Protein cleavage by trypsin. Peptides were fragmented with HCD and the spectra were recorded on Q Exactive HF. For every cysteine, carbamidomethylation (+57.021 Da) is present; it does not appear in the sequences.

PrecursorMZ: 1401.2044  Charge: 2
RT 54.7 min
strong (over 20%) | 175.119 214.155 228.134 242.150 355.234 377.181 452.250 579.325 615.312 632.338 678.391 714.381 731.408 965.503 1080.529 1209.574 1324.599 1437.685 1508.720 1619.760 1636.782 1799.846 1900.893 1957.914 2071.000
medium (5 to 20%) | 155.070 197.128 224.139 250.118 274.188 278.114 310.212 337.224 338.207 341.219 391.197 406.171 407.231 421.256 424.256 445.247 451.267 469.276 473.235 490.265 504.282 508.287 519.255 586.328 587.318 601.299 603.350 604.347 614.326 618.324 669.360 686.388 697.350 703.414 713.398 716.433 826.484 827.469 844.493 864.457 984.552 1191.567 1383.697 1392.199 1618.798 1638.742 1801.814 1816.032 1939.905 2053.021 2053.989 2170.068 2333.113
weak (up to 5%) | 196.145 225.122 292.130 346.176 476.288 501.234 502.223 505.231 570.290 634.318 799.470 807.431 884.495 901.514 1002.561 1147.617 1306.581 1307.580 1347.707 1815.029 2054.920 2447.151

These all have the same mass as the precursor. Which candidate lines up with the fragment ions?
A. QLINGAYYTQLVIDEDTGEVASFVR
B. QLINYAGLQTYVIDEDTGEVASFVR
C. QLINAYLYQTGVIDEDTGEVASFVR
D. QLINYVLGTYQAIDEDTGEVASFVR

Answer: D
The counts of b and y ions that match are 18 for A, 20 for B, 18 for C and 30 for D.

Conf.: secure
Ions assigned: 1957.914 y18 | 615.312 b5-NH3 | 1324.599 y12 | 2071.000 y19 | 1508.720 y14 | 965.503 y9 | 1209.574 y11 | 1799.846 y16 | 1437.685 y13 | 242.150 b2 | 714.381 b6-NH3 | 1636.782 y15 | 452.250 b4-NH3 | 731.408 b6 | 355.234 b3 | 214.155 a2 | 632.338 b5 | 1900.893 y17 | 579.325 y5 | 1080.529 y10 | 1619.760 y15-NH3 | 228.134 IN internal | 175.119 y1 | 377.181 NYV internal | 678.391 y6 | 2170.068 y20 | 508.287 y4 | 391.197 INY internal | 490.265 INYV internal | 278.114 NY internal | 469.276 b4 | 864.457 y8 | 614.326 b5-H2O | 604.347 a5 | 1392.199 prec-H2O(2+) | 341.219 LIN internal | 827.469 b7-NH3 | 338.207 b3-NH3 | 504.282 LINY internal | 844.493 b7 | 250.118 NY-CO internal | 1939.905 y18-H2O | 713.398 b6-H2O | 224.139 b2-H2O | 421.256 y3 | 703.414 a6 | 451.267 b4-H2O | 274.188 y2 | 1191.567 y11-H2O | 337.224 b3-H2O | 2333.113 y21 | 826.484 b7-H2O | 984.552 b9-H2O | 807.431 y7 | 2447.151 y22 | 1002.561 b9 | 292.130 YQ internal | 884.495 b8-NH3 | 1147.617 b10-H2O | 901.514 b8 | 1307.580 y12-NH3 | 225.122 b2-NH3 | 1306.581 y12-H2O